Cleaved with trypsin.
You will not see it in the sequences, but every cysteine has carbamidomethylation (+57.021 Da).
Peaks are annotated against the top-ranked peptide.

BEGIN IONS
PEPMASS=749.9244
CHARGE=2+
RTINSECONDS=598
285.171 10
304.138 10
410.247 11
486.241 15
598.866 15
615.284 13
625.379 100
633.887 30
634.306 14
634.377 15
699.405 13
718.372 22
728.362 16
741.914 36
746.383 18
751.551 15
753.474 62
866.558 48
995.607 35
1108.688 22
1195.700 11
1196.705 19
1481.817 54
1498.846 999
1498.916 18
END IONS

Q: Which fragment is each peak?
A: y5 625.38, y6 +K 753.47, y7 +L 866.56, y8 +E 995.61, y9 +L 1108.69, y10 +S 1195.70, y11++ +A 633.89, y12++ +M 699.41, b3 +TMA 304.14, b7 746.38, b5-H2O 486.24, b6-H2O 615.28, b7-H2O 728.36, prec 1498.85

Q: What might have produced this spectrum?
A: TMASLELKPQKPR
Assignment confidence: 0.99

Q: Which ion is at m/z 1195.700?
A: The signal at m/z 1195.700 corresponds to y10, namely the last 10 residues (SLELKPQKPR), charge 1+.